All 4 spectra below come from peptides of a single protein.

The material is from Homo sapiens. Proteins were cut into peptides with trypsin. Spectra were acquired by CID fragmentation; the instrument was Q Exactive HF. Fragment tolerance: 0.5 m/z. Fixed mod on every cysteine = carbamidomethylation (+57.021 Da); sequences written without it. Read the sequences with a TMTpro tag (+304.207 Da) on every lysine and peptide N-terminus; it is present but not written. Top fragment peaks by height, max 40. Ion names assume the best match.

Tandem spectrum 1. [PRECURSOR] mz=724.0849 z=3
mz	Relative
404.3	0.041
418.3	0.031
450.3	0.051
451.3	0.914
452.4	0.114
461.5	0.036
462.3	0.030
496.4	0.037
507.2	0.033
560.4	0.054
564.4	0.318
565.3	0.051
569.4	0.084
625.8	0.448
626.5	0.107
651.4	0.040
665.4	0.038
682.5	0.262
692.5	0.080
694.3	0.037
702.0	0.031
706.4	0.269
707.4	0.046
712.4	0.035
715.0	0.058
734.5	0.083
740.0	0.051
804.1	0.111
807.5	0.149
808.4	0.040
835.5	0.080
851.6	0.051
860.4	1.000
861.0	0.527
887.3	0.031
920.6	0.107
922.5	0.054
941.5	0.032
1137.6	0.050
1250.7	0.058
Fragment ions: 451.3 = y1, 564.4 = y2, 692.5 = y3, 807.5 = y4, 404.3 = y4++, 920.6 = y5, 507.2 = b2, 734.5 = b4, 835.5 = b5, 922.5 = b6, 1137.6 = b8, 569.4 = b8++, 1250.7 = b9, 625.8 = b9++, 682.5 = b10++, 740.0 = b11++, 804.1 = b12++, 860.4 = b13++, 496.4 = b7-H2O++, 560.4 = b8-H2O++, 851.6 = b13-H2O++, 706.4 = a4, 452.4 = y1 isotope, 565.3 = y2 isotope, 808.4 = y4 isotope
Call: MANITSSQILDQLK
Match probability: 99%
Other contenders: none close

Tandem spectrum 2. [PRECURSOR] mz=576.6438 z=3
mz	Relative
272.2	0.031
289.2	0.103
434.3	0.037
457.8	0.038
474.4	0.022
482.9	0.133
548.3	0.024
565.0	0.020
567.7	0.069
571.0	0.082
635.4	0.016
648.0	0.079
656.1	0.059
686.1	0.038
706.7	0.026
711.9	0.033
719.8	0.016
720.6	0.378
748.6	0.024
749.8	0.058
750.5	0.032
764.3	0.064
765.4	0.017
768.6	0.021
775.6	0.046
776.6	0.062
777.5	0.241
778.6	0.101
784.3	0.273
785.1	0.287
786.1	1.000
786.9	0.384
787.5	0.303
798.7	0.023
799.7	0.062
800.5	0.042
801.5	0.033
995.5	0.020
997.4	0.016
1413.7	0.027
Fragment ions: 289.2 = y2, 482.9 = y5++, 648.0 = y8++, 434.3 = b1, 548.3 = b2, 635.4 = b3, 764.3 = b4, 656.1 = b6++, 720.6 = b7++, 777.5 = b8++, 272.2 = y2-NH3, 768.6 = b8-H2O++, 571.0 = prec-H2O+++, 765.4 = b4 isotope
Call: ENSENKENR
Match probability: 99%
Other contenders: none close

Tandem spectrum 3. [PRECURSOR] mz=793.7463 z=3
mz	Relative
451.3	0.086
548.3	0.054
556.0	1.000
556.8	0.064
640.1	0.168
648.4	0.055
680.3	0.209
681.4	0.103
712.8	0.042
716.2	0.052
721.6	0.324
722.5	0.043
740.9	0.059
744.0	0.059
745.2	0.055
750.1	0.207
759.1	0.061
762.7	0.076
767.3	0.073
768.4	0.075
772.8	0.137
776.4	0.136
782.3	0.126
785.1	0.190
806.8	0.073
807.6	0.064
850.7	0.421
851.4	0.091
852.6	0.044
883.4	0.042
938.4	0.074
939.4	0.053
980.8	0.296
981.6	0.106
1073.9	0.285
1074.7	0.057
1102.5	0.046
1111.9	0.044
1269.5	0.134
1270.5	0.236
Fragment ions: 680.3 = y5, 767.3 = y6, 938.4 = y8, 1269.5 = y11, 851.4 = y12++, 556.0 = b5++, 640.1 = b7++, 721.6 = b8++, 750.1 = b9++, 806.8 = b10++, 850.7 = b11++, 980.8 = b13++, 1073.9 = b14++, 740.9 = b9-H2O++, 681.4 = y5 isotope, 939.4 = y8 isotope
Call: SQASKPAYGNSPYWTN
Match probability: 99%
Other contenders: none close

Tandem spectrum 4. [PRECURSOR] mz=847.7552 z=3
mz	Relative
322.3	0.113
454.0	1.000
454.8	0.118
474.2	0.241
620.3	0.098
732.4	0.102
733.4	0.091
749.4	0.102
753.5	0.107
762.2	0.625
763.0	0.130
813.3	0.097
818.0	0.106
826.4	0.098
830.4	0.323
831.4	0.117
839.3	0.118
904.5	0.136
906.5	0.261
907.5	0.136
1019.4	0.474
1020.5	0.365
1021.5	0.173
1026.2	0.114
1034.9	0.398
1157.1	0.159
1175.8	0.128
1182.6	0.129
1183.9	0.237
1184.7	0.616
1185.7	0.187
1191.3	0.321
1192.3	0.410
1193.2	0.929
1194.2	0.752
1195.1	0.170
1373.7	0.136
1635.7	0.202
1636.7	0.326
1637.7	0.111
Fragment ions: 474.2 = y4, 906.5 = y5, 454.0 = y5++, 1021.5 = y6, 762.2 = y10++, 1026.2 = y15++, 620.3 = b3, 904.5 = b6, 1019.4 = b7, 1635.7 = b12, 1034.9 = b13++, 1183.9 = b16++, 907.5 = y5 isotope, 1020.5 = b7 isotope
Call: GEENGIDCNQVDKPSDR
Match probability: 99%
Other contenders: none close

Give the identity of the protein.
Ubiquitin-associated protein 2 (UBAP2, Q5T6F2).

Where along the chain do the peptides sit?
ENSENKENR (112-120), GEENGIDCNQVDKPSDR (150-166), MANITSSQILDQLK (368-381), SQASKPAYGNSPYWTN (1104-1119).

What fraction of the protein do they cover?
5% of the protein: 56 of 1119 residues.